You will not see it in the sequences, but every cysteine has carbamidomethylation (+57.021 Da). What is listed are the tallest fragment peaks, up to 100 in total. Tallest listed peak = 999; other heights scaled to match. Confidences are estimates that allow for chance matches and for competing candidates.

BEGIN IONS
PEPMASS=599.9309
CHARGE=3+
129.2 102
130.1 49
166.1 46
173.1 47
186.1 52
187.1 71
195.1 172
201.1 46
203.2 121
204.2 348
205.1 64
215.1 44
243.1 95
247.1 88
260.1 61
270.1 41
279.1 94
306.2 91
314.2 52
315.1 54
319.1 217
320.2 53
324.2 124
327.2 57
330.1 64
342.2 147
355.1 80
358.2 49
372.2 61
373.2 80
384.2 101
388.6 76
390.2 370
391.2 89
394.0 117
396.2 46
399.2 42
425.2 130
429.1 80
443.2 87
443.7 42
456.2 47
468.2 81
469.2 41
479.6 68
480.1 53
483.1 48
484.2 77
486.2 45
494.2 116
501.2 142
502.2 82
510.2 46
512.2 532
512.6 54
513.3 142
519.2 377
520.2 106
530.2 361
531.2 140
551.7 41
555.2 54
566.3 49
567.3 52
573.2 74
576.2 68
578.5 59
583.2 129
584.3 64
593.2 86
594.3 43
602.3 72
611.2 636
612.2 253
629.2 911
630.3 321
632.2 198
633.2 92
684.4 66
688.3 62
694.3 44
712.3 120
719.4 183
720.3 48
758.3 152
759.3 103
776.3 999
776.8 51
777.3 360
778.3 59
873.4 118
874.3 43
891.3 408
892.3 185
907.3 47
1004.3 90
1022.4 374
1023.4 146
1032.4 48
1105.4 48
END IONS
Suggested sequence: HGFTSVM(+15.99)MDGSLEADGK
Reliability: 70%
Runners-up: HGFTSVMM(+15.99)DGSLEADGK, probability 30%
The doubt is over which residue is modified.
From protein: Fructose-1,6-bisphosphate aldolase (Tery_4099, Q10XB7)
Measured neutral mass: 1796.771 Da
Fragment annotation, taking the likeliest candidate: 204.2 is y2 | 319.1 is y3 | 390.2 is y4 | 519.2 is y5 | 260.1 is y5++ | 632.2 is y6 | 719.4 is y7 | 891.3 is y9 | 195.1 is b2 | 342.2 is b3 | 443.2 is b4 | 530.2 is b5 | 629.2 is b6 | 315.1 is b6++ | 907.3 is b8 | 129.2 is y1-H2O | 186.1 is y2-H2O | 187.1 is y2-NH3 | 372.2 is y4-H2O | 373.2 is y4-NH3 | 501.2 is y5-H2O | 873.4 is y9-H2O | 324.2 is b3-H2O | 425.2 is b4-H2O | 611.2 is b6-H2O | 314.2 is a3 | 758.3 is b7-H2O or y8-H2O | 776.3 is y8 or b7 | 1022.4 is y10 or b9 | 391.2 is y4 iso1 | 520.2 is y5 iso1 | 531.2 is b5 iso1 | 612.2 is b6-H2O iso1 | 630.3 is b6 iso1 | 633.2 is y6 iso1 | 720.3 is y7 iso1 | 892.3 is y9 iso1

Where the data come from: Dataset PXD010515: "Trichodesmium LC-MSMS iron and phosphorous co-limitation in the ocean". Sampled organism(s): Trichodesmium erythraeum IMS101. Conditions of this sample: strain: IMS101. Enzyme: trypsin. Mass spectrometer used: Orbitrap Fusion. Fragment masses are of low resolution, good to about 0.5 m/z.